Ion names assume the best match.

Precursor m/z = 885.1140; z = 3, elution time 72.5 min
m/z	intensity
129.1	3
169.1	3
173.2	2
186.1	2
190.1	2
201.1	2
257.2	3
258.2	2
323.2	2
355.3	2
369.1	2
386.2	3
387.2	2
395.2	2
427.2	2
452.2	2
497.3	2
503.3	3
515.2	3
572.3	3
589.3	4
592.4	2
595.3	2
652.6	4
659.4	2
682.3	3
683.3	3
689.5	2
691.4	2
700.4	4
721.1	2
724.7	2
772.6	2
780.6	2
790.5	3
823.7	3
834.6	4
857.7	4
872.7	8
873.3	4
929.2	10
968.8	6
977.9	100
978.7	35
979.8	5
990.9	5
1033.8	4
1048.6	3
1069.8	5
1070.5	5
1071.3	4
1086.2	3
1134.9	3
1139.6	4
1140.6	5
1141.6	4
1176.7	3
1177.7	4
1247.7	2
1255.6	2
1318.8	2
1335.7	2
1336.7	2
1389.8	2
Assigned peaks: 503.3 y4; 689.5 y6; 1176.7 y11; 1247.7 y12; 1318.8 y13; 1389.8 y14; 780.6 y16^2+; 929.2 y19^2+; 977.9 y20^2+; 1134.9 y23^2+; 257.2 b3; 386.2 b4; 515.2 b5; 572.3 b6; 700.4 b7; 1335.7 b14; 497.3 b5-18; 682.3 b7-18; 1336.7 b14 M+1
Peptide: AGQEEGQPPAEGLAAASVVMAADRSLK
Confidence: 99%
Lower-ranked matches: none in contention
Molecular formula: C111H185N33O40S; Calculated mass: 2652.3177 Da; Mass error: +0.9 ppm; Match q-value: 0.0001; Species: Homo sapiens; Precursor neutral mass: 2652.320 Da; Order not shown by the fragments: A1-Q3, P9-E11, G12-L13, S17-A21, A22-D23, R24-K27

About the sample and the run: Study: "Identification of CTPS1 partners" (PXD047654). The biological source of the sample is Homo sapiens. The study asks which proteins associate with the CTP synthetase CTPS1. GFP-tagged CTPS1 or GFP alone was stably expressed in CTPS1-knockout HEK293T cells and pulled down with anti-GFP beads for interactor identification by LC-MS/MS, with four independent samples per bait. The protease here was trypsin. Acquisition: HCD on Orbitrap Fusion. Low-resolution MS/MS; allow 0.5 m/z on fragment masses.